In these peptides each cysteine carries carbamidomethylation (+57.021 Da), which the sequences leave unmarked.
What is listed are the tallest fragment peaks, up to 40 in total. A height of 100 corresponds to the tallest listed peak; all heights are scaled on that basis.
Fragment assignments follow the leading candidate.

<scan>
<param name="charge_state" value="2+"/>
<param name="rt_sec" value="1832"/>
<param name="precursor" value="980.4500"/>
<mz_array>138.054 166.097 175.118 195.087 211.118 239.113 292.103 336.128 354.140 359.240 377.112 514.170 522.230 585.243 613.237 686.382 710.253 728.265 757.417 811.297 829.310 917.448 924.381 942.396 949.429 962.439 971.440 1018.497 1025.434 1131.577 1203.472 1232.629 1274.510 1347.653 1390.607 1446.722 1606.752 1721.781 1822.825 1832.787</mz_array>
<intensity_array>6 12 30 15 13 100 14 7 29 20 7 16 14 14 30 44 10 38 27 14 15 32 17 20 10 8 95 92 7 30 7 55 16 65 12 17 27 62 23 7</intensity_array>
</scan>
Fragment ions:
175.118	y1
211.118	a2
239.113	b2
336.128	b3-H2O
354.140	b3
359.240	y3
377.112	int. TDC
514.170	b4
522.230	b9 2+
585.243	a5
613.237	b5
686.382	y6
710.253	b6-H2O
728.265	b6
757.417	y7
811.297	b7-H2O
829.310	b7
917.448	y8
924.381	b8-H2O
942.396	b8
971.440	parent-H2O 2+
1018.497	y9
1025.434	b9-H2O
1131.577	y10
1203.472	b10
1232.629	y11
1274.510	b11
1347.653	y12
1446.722	y13
1606.752	y14
1721.781	y15
1822.825	y16
Putative peptide: HTDCVDTITCAPTEAIR
Confidence: secure
Molecular formula: C79H130N24O30S2
Theoretical neutral mass: 1958.8826 Da
Intensity explained: 92%
Backbone bonds with an ion: 13 of 16
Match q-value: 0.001
Source protein: Palmitoleoyl-protein carboxylesterase NOTUM (NOTUM, Q6P988)
Species: Homo sapiens

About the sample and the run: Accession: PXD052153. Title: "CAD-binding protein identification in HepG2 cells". Taxon: Homo sapiens. The sample: strain: HepG2; material: cell lysate; genotype: stable expression of FLAG-tagged CAD; treatment: pull-down with bait FLAG-CAD; extract: anti-FLAG M2 affinity purification, on-bead tryptic digest. The peptides result from digestion with trypsin. The mass spectrometer used was Q Exactive, with HCD as the fragmentation method.